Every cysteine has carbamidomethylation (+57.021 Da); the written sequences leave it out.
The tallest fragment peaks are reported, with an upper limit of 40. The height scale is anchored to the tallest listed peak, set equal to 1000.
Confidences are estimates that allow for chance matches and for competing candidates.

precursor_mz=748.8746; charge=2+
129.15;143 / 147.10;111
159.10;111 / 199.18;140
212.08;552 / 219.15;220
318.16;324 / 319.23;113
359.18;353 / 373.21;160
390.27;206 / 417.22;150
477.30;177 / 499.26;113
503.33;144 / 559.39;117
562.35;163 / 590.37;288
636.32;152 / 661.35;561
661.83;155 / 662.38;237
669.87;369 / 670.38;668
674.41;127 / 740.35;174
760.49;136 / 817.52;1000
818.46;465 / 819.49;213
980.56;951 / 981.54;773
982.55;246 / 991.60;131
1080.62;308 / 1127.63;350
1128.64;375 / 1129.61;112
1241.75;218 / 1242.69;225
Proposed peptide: GTPNFYGVASLNEK (0.99)
Modifications: none
Mass error: +2.6 ppm
Explained intensity: 46%
Bond coverage: 11 of 13
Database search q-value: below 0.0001
Protein match: Biotin--acetyl-CoA-carboxylase ligase (Nmar_0984, A9A3E8)
Location: 232-245
Neutral mass: 1495.735 Da
Fragment matches:
mz,ion
817.52,y(8)
980.56,y(9)
661.35,y(6)
818.46,y(8) iso1
669.87,y(12)++
1127.63,y(10)
590.37,y(5)
1241.75,y(11)
390.27,y(3)
373.21,y(3)-NH3
503.33,y(4)
129.15,y(1)-H2O
760.49,y(7)
499.26,b(5)-H2O
147.10,y(1)
159.10,b(2)

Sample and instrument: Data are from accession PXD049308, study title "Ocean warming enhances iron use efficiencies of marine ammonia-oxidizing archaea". Organism of origin: Nitrosopumilus maritimus SCM1. Conditions of this sample: strain: SCM1; material: whole cells; medium: trace metal clean medium with 1 mM ammonia. The digesting enzyme was trypsin. Run on Orbitrap Fusion. MS2 resolution: low (0.5 m/z tolerance).